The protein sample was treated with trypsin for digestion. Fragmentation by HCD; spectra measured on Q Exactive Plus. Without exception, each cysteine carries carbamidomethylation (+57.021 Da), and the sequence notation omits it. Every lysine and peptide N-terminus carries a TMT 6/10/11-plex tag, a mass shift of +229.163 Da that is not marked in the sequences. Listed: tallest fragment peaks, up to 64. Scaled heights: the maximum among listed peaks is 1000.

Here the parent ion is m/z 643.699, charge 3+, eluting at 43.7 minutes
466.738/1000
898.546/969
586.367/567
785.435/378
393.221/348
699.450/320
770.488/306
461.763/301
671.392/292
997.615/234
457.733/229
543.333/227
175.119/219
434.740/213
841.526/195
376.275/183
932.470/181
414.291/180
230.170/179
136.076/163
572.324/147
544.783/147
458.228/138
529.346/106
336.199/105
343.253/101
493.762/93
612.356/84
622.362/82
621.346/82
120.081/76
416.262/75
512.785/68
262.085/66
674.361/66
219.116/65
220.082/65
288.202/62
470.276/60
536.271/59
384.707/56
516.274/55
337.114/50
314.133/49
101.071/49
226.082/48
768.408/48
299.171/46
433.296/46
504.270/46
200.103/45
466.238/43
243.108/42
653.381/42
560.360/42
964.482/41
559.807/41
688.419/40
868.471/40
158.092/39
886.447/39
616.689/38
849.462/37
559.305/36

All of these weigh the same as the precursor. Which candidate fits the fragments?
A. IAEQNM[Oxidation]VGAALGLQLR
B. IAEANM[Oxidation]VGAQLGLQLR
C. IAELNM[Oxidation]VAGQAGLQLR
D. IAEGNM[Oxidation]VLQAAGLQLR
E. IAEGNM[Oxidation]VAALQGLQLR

The answer is A, IAEQNM[Oxidation]VGAALGLQLR.

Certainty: near certain
Marked peaks:
* 175.119 = y1
* 288.202 = y2
* 416.262 = y3
* 529.346 = y4
* 586.367 = y5
* 699.450 = y6
* 770.488 = y7
* 841.526 = y8
* 898.546 = y9
* 997.615 = y10
* 343.253 = b1
* 414.291 = b2
* 543.333 = b3
* 671.392 = b4
* 785.435 = b5
* 932.470 = b6
* 158.092 = y1-NH3
* 653.381 = b4-H2O
* 768.408 = b5-NH3
* 868.471 = b6-CH4SO
* 622.362 = prec-CH4SO+++
* 200.103 = int(GAA)
* 243.108 = int(QN)
* 262.085 = int(NM[Oxidation])
* 299.171 = int(GLQ)
* 101.071 = Imm-Q
* 230.170 = tag ion